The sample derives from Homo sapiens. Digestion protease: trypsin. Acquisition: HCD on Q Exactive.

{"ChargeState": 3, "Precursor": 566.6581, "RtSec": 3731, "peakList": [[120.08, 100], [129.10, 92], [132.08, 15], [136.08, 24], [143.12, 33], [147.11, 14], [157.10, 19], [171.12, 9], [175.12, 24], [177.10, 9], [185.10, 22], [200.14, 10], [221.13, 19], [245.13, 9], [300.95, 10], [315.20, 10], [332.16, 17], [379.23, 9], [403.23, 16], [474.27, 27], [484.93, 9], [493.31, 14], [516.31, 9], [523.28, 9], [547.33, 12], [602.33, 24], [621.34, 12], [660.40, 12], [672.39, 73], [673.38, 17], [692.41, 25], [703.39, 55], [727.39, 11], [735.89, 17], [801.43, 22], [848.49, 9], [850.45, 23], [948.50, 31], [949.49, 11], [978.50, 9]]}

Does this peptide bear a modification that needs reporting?
No.

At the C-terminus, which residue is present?
Arginine (R)

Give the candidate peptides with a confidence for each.
1. KVPPAINQFTQALDR (0.99)

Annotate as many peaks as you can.
120.08,immonium F
175.12,y1
403.23,y3
474.27,y4
493.31,b5
602.33,y5
621.34,int(PPAINQ)
703.39,y6
727.39,y13-NH3²⁺
735.89,y13²⁺
848.49,b8
850.45,y7
978.50,y8

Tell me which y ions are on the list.
y1, y3, y4, y5, y6, y7, y8 and y13.